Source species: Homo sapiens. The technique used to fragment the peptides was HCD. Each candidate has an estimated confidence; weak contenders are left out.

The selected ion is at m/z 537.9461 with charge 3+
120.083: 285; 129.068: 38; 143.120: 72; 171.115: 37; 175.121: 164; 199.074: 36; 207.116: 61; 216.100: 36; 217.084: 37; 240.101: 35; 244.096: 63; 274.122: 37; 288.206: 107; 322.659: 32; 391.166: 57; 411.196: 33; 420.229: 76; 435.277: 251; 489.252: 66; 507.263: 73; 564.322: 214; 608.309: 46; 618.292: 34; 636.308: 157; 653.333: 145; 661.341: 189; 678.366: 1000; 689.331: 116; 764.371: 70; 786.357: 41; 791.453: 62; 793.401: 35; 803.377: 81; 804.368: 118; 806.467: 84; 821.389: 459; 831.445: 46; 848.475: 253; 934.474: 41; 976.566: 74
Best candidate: KGSFSEQGINEFLR (confidence 0.99)
Mass error: +6.9 ppm | Backbone bonds with an ion: 10 of 13 | Order taken from the database: K1-F4
Fragment ions:
175.121: y1
288.206: y2
435.277: y3
564.322: y4
678.366: y5
791.453: y6
848.475: y7
420.229: b4
507.263: b5
636.308: b6
764.371: b7
821.389: b8
411.196: b8++
934.474: b9
661.341: y5-NH3
831.445: y7-NH3
489.252: b5-H2O
618.292: b6-H2O
803.377: b8-H2O
804.368: b8-NH3
608.309: a6
143.120: GI-CO internal
171.115: GI internal
199.074: SE-H2O internal
216.100: NE-CO internal
217.084: SE internal
244.096: NE internal
391.166: NEF internal
120.083: imm(F)